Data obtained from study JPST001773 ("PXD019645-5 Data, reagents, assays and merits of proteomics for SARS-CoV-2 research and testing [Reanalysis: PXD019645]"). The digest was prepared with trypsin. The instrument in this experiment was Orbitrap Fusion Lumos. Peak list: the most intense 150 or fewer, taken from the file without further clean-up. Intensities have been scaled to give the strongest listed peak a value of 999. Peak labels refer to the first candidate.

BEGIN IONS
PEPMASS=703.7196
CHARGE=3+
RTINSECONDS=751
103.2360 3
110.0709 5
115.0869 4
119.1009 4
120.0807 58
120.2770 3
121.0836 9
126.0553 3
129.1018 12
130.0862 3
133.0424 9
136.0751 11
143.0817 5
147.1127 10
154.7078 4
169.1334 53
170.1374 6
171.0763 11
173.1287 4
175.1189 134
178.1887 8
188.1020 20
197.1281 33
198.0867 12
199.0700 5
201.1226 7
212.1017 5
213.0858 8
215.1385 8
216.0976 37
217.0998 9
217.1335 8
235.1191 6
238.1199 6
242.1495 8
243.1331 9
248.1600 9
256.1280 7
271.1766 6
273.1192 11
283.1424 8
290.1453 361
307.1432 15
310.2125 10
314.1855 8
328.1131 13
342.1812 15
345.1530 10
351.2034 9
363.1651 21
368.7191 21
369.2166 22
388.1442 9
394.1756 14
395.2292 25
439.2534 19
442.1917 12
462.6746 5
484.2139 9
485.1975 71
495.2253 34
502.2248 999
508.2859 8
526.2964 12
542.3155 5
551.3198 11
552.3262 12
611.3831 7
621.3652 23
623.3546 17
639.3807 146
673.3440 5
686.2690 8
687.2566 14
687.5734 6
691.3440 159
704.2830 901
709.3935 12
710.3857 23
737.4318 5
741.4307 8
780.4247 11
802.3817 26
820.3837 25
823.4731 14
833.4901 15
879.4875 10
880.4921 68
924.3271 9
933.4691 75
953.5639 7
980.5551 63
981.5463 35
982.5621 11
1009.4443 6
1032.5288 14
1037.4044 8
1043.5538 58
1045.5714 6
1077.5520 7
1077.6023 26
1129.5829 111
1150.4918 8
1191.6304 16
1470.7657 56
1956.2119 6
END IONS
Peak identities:
- 147.1127: y1
- 307.1432: y2
- 394.1756: y3
- 495.2253: y4
- 691.3440: y6
- 820.3837: y7
- 933.4691: y8
- 1032.5288: y9
- 1129.5829: y10
- 1470.7657: y13
- 271.1766: b3
- 526.2964: b6
- 639.3807: b7
- 368.7191: b8²⁺
- 833.4901: b9
- 980.5551: b10
- 1077.6023: b11
- 129.1018: y1-H2O
- 130.0862: y1-NH3
- 802.3817: y7-H2O
- 351.2034: b4-NH3
- 508.2859: b6-H2O
- 621.3652: b7-H2O
- 611.3831: a7
- 238.1199: int. PAS-H2O
- 256.1280: int. PAS
- 310.2125: int. PVL
- 342.1812: int. PPF
- 395.2292: int. SIPP
- 439.2534: int. PVLE
- 120.0807: Imm-F
- 133.0424: Imm-C(cam)
- 121.0836: Imm-F+i
Best hit: KAAPASIPPFPVLEPVTSC(cam)K
Reliability: very high
Modifications: carbamidomethylation on C19; Elemental formula: C97H157N23O27S; Calculated mass: 2108.1340 Da; Mass error: +1.4 ppm; Share of listed intensity explained: 24%; Cleavages seen: 14 of 19; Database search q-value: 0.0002; Measured neutral mass: 2108.137 Da; Order not shown by the fragments: K1-A3, P4-S6, P15-V16